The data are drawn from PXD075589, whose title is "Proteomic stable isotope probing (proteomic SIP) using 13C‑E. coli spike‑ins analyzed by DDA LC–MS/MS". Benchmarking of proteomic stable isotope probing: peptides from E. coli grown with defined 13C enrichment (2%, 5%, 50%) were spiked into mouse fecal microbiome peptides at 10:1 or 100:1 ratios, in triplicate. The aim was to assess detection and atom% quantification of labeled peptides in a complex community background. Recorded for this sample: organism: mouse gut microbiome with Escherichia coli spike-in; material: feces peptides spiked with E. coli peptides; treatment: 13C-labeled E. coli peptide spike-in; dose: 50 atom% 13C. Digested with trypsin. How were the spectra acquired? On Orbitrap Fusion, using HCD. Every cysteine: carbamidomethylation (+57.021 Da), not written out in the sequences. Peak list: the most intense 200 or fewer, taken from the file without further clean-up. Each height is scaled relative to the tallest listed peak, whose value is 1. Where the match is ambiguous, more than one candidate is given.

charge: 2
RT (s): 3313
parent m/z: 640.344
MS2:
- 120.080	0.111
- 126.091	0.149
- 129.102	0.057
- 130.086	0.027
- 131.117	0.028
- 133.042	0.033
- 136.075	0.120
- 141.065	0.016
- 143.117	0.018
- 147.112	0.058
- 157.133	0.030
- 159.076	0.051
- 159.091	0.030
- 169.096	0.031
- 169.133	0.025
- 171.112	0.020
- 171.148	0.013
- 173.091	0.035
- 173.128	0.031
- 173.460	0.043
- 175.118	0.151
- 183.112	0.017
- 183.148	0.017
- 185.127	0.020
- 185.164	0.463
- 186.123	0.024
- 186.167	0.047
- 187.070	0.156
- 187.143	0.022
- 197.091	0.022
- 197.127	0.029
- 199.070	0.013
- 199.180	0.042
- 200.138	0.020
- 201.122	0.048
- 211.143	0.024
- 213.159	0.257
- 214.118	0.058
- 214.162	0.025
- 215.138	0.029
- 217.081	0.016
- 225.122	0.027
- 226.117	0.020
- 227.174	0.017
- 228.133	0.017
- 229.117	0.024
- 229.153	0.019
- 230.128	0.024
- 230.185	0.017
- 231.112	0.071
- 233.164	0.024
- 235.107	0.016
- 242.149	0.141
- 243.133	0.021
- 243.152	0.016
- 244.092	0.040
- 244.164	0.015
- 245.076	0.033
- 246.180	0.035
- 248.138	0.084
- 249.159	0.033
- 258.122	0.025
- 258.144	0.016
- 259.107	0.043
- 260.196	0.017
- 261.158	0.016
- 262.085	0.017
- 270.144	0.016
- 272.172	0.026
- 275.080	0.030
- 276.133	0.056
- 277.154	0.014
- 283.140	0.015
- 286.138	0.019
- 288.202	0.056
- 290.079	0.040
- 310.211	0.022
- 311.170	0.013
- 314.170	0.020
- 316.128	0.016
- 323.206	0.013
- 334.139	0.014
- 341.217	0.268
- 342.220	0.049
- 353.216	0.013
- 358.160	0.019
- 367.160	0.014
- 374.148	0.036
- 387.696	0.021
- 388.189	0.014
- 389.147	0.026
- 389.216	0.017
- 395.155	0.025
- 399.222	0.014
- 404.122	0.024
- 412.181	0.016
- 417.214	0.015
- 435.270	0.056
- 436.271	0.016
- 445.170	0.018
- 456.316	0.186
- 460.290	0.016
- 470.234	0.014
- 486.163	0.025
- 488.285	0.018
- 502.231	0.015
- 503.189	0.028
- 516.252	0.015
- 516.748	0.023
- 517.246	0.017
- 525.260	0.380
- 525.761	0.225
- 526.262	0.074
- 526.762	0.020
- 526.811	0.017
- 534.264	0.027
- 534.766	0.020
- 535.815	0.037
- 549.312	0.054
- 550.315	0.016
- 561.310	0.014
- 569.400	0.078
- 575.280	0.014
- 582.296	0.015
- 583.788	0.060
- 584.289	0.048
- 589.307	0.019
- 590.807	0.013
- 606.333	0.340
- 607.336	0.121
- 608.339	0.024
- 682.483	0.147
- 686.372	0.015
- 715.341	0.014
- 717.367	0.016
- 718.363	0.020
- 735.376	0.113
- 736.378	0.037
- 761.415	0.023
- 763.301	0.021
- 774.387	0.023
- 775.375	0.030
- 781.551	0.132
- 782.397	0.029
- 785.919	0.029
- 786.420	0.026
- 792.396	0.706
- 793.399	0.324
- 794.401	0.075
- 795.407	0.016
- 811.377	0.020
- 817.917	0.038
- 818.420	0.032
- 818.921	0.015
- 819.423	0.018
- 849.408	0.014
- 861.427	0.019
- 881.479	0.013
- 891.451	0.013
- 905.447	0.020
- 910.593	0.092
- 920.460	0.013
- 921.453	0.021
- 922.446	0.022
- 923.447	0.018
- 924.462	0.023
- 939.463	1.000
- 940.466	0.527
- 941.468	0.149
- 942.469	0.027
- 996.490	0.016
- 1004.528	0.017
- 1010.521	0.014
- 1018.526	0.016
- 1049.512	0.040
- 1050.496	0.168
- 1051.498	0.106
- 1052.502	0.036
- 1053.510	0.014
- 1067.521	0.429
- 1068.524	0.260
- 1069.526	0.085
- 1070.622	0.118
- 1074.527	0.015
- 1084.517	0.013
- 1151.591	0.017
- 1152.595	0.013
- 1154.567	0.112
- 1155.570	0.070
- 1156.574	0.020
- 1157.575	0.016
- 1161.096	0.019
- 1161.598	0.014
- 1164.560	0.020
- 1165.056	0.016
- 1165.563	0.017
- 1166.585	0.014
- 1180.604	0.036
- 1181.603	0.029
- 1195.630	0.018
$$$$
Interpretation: VLQFGEGNFLR
Reliability: toss-up, 50%
Other candidates: VIQFGEGNFLR (toss-up, 50%)
Leucine and isoleucine cannot be told apart here.
Fragment annotation (top candidate):
- y8, 939.463
- y7, 792.396
- y8 isotope, 940.466
- a2, 185.164
- y9, 1067.521
- y9-H2O^2, 525.260
- y5, 606.333
- y7 isotope, 793.399
- b3, 341.217
- y9 isotope, 1068.524
- b2, 213.159
- y9-H2O^2 isotope, 525.761
- y9-NH3, 1050.496
- int GE, 187.070
- y1, 175.118
- y8 2nd isotope, 941.468
- int LQ, 242.149
- y5 isotope, 607.336
- y6, 735.376
- immonium F, 120.080
- y9-NH3 isotope, 1051.498
- y9 2nd isotope, 1069.526
- int QF-CO, 248.138
- y7 2nd isotope, 794.401
- y9-H2O^2 2nd isotope, 526.262
- int QF, 276.133
- y3, 435.270
- y2, 288.202
- y4, 549.312
- int GE-CO, 159.076
- b3 isotope, 342.220
- a2 isotope, 186.167
- y9-H2O, 1049.512
- int GEG, 244.092
- y6 isotope, 736.378
- y9-NH3 2nd isotope, 1052.502
- y10, 1180.604
- y7-NH3, 775.375
- y10 isotope, 1181.603
- y8 3rd isotope, 942.469
- y9^2, 534.264
- b2 isotope, 214.162
- int FL-CO, 233.164
- y5 2nd isotope, 608.339
- y7-H2O, 774.387
- y8-NH3, 922.446
- y8-H2O, 921.453
- y7-H2O^2, 387.696
- y9-H2O^2 3rd isotope, 526.762
- y9^2 isotope, 534.766
- y5-NH3, 589.307
- b4, 488.285
- y8-NH3 isotope, 923.447
- int LQF, 389.216
- y3 isotope, 436.271
- int FGE-H2O, 316.128
- y6-H2O, 717.367
- int LQ isotope, 243.152
- int FL, 261.158
- y4 isotope, 550.315
- y7 3rd isotope, 795.407
- a4, 460.290
- y10-NH3^2, 582.296
- y7-NH3^2, 388.189
- int FGE, 334.139
- y8^2, 470.234
- y9-NH3 3rd isotope, 1053.510
- b3-H2O, 323.206
- y10^2, 590.807